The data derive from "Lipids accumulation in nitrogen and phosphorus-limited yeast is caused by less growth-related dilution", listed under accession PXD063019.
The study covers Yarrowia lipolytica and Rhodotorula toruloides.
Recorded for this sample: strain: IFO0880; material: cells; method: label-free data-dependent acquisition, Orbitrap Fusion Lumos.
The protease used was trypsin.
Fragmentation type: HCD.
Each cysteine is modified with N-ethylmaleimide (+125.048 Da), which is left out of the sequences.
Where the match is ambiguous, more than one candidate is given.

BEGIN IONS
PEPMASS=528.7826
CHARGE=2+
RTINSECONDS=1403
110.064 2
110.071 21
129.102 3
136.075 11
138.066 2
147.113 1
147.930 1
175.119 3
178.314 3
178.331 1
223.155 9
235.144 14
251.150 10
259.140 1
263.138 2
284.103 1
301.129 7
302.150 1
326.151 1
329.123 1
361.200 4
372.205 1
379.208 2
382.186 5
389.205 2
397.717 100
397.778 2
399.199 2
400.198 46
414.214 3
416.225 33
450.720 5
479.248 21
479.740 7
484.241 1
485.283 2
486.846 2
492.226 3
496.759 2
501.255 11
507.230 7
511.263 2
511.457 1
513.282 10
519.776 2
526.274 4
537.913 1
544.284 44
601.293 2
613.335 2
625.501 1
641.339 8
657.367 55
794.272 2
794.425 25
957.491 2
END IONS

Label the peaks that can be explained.
175.119: y1
416.225: y4
544.284: y5
657.367: y6
794.425: y7
397.717: y7 2+
957.491: y8
479.248: y8 2+
263.138: b2
400.198: b3
513.282: b4
641.339: b5
399.199: y4-NH3
526.274: y5-H2O
389.205: y7-NH3 2+
382.186: b3-H2O
235.144: a2
372.205: a3
485.283: a4
519.776: prec-H2O 2+
223.155: HI-CO internal
251.150: HI internal
301.129: YH internal
379.208: HIQ internal
414.214: YHI internal
110.071: Imm-H
136.075: Imm-Y

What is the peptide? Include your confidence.
VYHIQPSGR [very strong]

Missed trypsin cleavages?
There are none.